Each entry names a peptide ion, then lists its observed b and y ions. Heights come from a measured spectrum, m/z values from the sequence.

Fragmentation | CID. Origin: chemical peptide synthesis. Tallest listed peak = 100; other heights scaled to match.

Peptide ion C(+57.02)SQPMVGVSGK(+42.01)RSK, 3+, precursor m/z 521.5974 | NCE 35
'248.070' '5.0' b2;
'352.706' '2.0' y6++;
'376.129' '7.0' b3;
'430.751' '6.0' y8++;
'480.285' '5.0' y9++;
'545.805' '3.0' y10++;
'594.332' '100.0' y11++;
'617.373' '2.0' y5;
'658.361' '24.0' y12++;
'701.877' '10.0' y13++;
'703.290' '2.0' b6;
'704.405' '2.0' y6;
'708.840' '2.0' b13++;
'860.495' '1.0' y8

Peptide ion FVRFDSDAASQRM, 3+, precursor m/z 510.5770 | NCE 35
'150.058' '2.0' y1;
'217.613' '1.0' y3++;
'247.144' '2.0' b2;
'261.129' '13.0' y4++;
'296.647' '16.0' y5++;
'306.159' '7.0' y2;
'332.166' '7.0' y6++;
'333.174' '2.0' b5++;
'376.690' '2.0' b6++;
'389.679' '4.0' y7++;
'403.245' '3.0' b3;
'433.195' '2.0' y8++;
'434.218' '57.0' y3;
'469.722' '76.0' b8++;
'490.709' '2.0' y9++;
'521.250' '100.0' y4;
'548.757' '17.0' b10++;
'592.287' '42.0' y5;
'612.786' '4.0' b11++;
'642.294' '4.0' y11++;
'663.324' '6.0' y6;
'665.341' '8.0' b5;
'690.836' '14.0' b12++;
'691.828' '15.0' y12++;
'752.373' '6.0' b6;
'778.351' '2.0' y7;
'867.400' '19.0' b7;
'938.437' '17.0' b8;
'1009.474' '5.0' b9

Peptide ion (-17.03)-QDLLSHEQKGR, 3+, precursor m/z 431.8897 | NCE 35
'227.066' '1.0' b2;
'232.140' '3.0' y2;
'244.651' '2.0' y4++;
'340.150' '5.0' b3;
'360.235' '3.0' y3;
'377.701' '13.0' y6++;
'403.688' '5.0' b7++;
'421.217' '100.0' y7++;
'453.234' '2.0' b4;
'477.759' '37.0' y8++;
'488.294' '2.0' y4;
'534.301' '3.0' y9++;
'540.266' '1.0' b5;
'617.337' '4.0' y5;
'806.368' '4.0' b7